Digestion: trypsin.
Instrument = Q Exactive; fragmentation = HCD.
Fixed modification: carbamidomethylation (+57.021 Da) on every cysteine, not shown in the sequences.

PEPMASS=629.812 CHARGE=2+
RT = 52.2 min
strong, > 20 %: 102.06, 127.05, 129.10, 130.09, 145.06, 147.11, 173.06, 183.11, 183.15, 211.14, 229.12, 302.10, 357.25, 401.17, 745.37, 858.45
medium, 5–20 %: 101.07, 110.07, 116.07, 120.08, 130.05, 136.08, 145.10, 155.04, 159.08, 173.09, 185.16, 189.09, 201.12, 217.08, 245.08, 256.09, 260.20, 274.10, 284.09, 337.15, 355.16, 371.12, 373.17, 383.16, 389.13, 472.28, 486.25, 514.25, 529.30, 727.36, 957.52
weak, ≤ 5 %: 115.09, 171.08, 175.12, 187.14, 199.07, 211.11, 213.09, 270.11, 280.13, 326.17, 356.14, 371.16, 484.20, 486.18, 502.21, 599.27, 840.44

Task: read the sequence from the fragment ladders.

A precursor at m/z 629.812 with charge 2+ means a neutral mass of 1257.609 Da.

y ions: C-terminus first, starting mass water plus a proton (19.018):
y1 147.11: +128.09 = K
y2 260.20: +113.09 = L/I
y3 357.25: +97.05 = P
y4 472.28: +115.03 = D
y5 529.30: +57.02 = G
y7 745.37: +216.07 = a gap that fits D + T, or E + S (order open)
y8 858.45: +113.08 = L/I
y9 957.52: +99.07 = V
Remaining mass between the last y ion and MH+: 301.10 = a gap that fits D + W (order open)

b ladder, read from the N-terminal end, beginning with a proton (1.007):
b2 173.06: +172.05 = a gap that fits D + G (order open)
b3 302.10: +129.04 = E
b4 401.17: +99.07 = V
b5 514.25: +113.08 = L/I

The steps fix (172.05 Da)EVL(216.07 Da)GDPLK, where a mass stands for residues that they leave open. L stands for leucine or isoleucine, which have the same mass.

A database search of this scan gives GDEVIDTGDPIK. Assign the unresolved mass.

GD accounts for the 172.05 gap (calc. 172.048).
DT accounts for the 216.07 gap (calc. 216.075).
Its calculated mass is 1257.609 Da, and the precursor gives 1257.609.

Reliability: 99%
Fragment assignments: 102.06 imm(E), 129.10 y_1-18, 130.09 y_1-17, 145.06 a_2, 147.11 y_1, 155.04 b_2-18, 159.08 internal TG, 173.06 b_2, 183.15 internal PI-28, 189.09 internal DT-28, 199.07 internal DT-18, 201.12 internal EV-28, 211.11 internal EV-18, 211.14 internal PI, 213.09 internal DP, 217.08 internal DT, 229.12 internal EV, 245.08 internal DE, 260.20 y_2, 270.11 internal GDP, 274.10 a_3, 284.09 b_3-18, 302.10 b_3, 326.17 internal DPI, 357.25 y_3, 371.16 internal TGDP, 373.17 a_4, 383.16 b_4-18, 389.13 internal DTGD, 401.17 b_4, 472.28 y_4, 486.25 a_5, 514.25 b_5, 529.30 y_5, 727.36 y_7-18, 745.37 y_7, 840.44 y_8-18, 858.45 y_8, 957.52 y_9